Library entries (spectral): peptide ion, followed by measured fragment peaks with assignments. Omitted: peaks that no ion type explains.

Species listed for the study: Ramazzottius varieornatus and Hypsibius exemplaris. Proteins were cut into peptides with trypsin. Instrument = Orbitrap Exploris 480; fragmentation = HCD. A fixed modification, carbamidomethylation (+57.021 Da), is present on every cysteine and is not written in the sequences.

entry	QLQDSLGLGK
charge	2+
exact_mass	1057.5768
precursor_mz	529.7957
Mass  RA  ion
129.102  41  y1-H2O
130.086  17  y1-NH3
147.113  25  y1
186.124  16  y2-H2O
204.134  100  y2
214.156  62  a2
224.139  31  b2-H2O
225.124  27  b2-NH3
242.150  27  b2
244.094  7  internal QD
258.145  10  internal SLG
317.217  17  y3
352.199  10  b3-H2O
353.182  27  b3-NH3
373.171  8  internal DSLG
374.240  76  y4
400.219  22  y8-H2O 2+
467.227  8  b4-H2O
487.325  20  y5
520.791  83  parent-H2O 2+
521.292  89  parent-H2O 2+ 13C
574.357  35  y6
689.384  75  y7
724.363  30  b7-H2O
799.436  16  y8-H2O
800.418  58  y8-NH3
817.440  47  y8
894.471  10  b9-H2O
930.523  9  y9
Confidence: 99%

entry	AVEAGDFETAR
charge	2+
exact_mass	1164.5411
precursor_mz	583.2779
Mass  RA  ion
143.118  100  a2
171.113  63  b2
175.119  14  y1
300.156  17  b3
347.205  18  y3
476.245  16  y4
623.314  22  y5
738.335  18  y6
795.361  56  y7
866.400  70  y8
995.441  79  y9
Confidence: 99%

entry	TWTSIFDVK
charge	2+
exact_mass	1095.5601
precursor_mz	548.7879
Mass  RA  ion
120.081  4  imm(F)
129.102  12  y1-H2O
130.086  7  y1-NH3
147.113  17  y1
159.092  11  imm(W)
173.130  5  internal SI-CO
189.086  3  internal TS
201.123  5  internal SI
228.171  3  y2-H2O
246.181  39  y2
260.140  100  a2
284.161  12  internal TSI-H2O
288.134  46  b2
302.170  4  internal TSI
361.209  11  y3
376.186  5  internal IFD
389.187  3  b3
463.219  7  internal SIFD
490.264  5  y4-H2O
508.275  20  y4
621.363  8  y5
708.394  27  y6
791.417  5  y7-H2O
809.440  90  y7
995.517  6  y8
Confidence: 99%